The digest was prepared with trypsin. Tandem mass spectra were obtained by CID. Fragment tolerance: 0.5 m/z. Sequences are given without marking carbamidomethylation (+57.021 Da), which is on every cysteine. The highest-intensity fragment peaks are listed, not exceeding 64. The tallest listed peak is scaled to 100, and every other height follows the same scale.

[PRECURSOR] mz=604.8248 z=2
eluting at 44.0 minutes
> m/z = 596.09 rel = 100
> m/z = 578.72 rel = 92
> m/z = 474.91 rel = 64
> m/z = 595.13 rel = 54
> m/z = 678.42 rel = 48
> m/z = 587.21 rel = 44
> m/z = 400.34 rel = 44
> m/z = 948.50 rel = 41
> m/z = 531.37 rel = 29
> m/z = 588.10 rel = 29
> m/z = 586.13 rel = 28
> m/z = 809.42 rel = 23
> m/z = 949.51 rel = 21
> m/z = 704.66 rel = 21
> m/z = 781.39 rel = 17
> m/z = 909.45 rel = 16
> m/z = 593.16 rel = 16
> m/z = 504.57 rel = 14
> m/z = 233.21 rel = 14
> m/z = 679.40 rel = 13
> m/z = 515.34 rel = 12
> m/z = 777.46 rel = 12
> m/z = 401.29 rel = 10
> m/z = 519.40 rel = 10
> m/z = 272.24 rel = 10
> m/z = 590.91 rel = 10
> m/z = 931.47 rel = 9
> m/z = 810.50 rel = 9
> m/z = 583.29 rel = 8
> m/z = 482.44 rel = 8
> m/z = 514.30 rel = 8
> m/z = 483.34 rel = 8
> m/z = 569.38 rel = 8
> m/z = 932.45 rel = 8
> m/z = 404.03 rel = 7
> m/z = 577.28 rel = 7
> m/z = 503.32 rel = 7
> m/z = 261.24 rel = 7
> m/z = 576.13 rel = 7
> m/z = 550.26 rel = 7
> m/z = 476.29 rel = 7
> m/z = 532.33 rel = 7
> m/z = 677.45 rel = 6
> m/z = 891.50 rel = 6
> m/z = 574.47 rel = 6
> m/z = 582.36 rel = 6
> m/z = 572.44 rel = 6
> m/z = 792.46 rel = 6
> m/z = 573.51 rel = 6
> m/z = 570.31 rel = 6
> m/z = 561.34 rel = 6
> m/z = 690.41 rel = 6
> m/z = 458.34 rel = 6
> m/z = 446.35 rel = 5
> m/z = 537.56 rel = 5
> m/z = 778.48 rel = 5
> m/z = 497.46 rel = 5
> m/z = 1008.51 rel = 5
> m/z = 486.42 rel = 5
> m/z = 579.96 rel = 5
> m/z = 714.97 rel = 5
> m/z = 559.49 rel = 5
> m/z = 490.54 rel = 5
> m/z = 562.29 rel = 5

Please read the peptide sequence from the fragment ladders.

The precursor appears at m/z 604.8248 with charge 2+; its neutral mass is 1207.635 Da.

Series: y; read from: C-terminus; start: water plus a proton (19.018):
y2 272.24: +253.22 = a gap that fits P + R (order open)
y3 400.34: +128.10 = K/Q
y4 515.34: +115.00 = D
y5 678.42: +163.08 = Y
y6 777.46: +99.04 = V
y7 891.50: +114.04 = N
y8 948.50: +57.00 = G
MH+ - last y ion: 260.14 = a gap that fits E + M, or F + L/I, or L/I + M(+15.99), or P + Y (order open)

The b ladder begins at 1.007 (a proton) and is read from the N-terminus:
b2 261.24: +260.23 = a gap that fits E + M, or F + L/I, or L/I + M(+15.99), or P + Y (order open)
b? 531.37: +270.13 = a gap that fits N + R (order open)
b? 809.42: +278.05 = a gap that fits D + Y, or F + M, or M + M(+15.99) (order open)
MH+ less water exceeds the last b ion by 381.21, corresponding to an unassigned stretch

What the steps support is [260.23]GNVYD(K/Q)[253.22]; they leave the rest open.

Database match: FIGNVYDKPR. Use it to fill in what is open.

260.23 = FI (calculated 260.152)
253.22 = PR (calculated 253.154)
The whole peptide comes to 1207.635 Da, against 1207.635 measured.

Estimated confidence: 99%
Fragment matches: 233.21 a2, 261.24 b2, 272.24 y2, 400.34 y3, 401.29 y3 iso1, 446.35 y7++, 474.91 y8++, 503.32 a5, 514.30 b5-NH3, 515.34 y4, 531.37 b5, 532.33 b5 iso1, 596.09 p-H2O++, 677.45 b6-NH3, 678.42 y5, 679.40 y5 iso1, 777.46 y6, 778.48 y6 iso1, 781.39 a7, 792.46 b7-NH3, 809.42 b7, 810.50 b7 iso1, 891.50 y7, 931.47 y8-NH3, 948.50 y8, 949.51 y8 iso1